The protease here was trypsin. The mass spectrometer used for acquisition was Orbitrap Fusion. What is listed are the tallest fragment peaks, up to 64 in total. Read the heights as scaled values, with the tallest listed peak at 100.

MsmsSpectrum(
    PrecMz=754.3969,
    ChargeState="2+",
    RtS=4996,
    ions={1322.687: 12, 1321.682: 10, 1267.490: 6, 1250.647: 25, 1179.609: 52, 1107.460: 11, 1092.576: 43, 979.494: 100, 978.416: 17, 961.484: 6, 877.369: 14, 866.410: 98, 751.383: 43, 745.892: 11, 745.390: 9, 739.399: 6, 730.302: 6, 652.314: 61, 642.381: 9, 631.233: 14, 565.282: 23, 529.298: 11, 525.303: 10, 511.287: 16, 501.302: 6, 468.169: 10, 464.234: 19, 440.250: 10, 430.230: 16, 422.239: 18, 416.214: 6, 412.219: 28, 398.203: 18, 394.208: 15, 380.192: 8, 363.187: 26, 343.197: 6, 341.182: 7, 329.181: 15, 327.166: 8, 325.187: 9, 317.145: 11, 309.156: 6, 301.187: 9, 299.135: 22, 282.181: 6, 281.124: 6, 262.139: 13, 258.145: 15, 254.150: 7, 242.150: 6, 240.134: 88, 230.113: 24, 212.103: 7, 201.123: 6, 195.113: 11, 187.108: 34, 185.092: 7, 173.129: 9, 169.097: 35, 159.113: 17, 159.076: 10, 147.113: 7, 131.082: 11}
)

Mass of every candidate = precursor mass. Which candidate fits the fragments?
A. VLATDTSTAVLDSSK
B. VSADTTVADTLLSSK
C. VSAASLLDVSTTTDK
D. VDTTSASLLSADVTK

VSAASLLDVSTTTDK, choice C.

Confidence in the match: 0.99
Interpreted peaks: {"979.494": "y9+", "866.410": "y8+", "240.134": "b3-H2O+", "652.314": "y6+", "1179.609": "y11+", "1092.576": "y10+", "751.383": "y7+", "169.097": "b2-H2O+", "187.108": "b2+", "363.187": "y3+", "1250.647": "y12+", "230.113": "internal SAA", "565.282": "y5+", "464.234": "y4+", "398.203": "b5-H2O+", "159.113": "a2+", "511.287": "b6-H2O+", "329.181": "b4+", "258.145": "b3+", "262.139": "y2+", "1322.687": "y13+ isotope", "529.298": "b6+", "745.892": "parent-H2O++ isotope", "317.145": "internal SAAS", "131.082": "internal SA-CO", "159.076": "internal SA", "1321.682": "y13+", "173.129": "internal SL-CO", "301.187": "a4+", "642.381": "b7+", "745.390": "parent-H2O++", "147.113": "y1+", "212.103": "internal SAA-H2O", "961.484": "y9-H2O+", "416.214": "b5+", "201.123": "internal SL", "739.399": "b8-H2O+", "343.197": "internal AASL", "501.302": "a6+"}